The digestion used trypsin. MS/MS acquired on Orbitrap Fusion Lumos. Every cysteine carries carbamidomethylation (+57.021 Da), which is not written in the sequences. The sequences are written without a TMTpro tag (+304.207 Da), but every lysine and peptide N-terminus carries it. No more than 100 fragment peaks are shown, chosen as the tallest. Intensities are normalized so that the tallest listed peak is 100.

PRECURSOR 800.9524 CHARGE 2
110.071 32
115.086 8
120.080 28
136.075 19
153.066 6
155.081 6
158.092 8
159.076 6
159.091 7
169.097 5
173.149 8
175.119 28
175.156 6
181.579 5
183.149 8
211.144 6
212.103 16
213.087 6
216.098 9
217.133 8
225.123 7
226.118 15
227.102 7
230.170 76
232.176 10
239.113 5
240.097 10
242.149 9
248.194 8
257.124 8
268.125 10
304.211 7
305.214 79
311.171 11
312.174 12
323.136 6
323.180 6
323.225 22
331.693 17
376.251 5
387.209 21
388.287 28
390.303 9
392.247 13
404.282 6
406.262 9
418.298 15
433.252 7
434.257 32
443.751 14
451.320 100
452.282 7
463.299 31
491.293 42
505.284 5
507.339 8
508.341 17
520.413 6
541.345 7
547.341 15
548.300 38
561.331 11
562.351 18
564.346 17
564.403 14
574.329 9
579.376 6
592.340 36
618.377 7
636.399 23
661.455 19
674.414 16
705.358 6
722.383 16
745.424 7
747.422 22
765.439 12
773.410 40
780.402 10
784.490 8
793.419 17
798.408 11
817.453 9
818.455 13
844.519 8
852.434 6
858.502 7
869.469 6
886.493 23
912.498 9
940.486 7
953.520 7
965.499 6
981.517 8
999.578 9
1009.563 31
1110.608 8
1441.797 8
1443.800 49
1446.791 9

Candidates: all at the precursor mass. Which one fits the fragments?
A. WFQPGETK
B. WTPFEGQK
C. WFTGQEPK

B

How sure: firm, 99%
Ion assignments: y1 (451.320), y2 (579.376), y3 (636.399), y4 (765.439), y6 (1009.563), y6^2 (505.284), y7 (1110.608), b1 (491.293), b2 (592.340), b5 (965.499), y2-NH3 (562.351), b2-H2O (574.329), b4-H2O (818.455), a1 (463.299), a2 (564.346), immonium F (120.080), immonium W (159.091), cleaved tag (305.214)
Looks chimeric with: EIAEAYLGK (2+, m/z 801.47): y2 (508.341), b2 (547.341), b3 (618.377), b4 (747.422), y4 (784.490), b6 (981.517)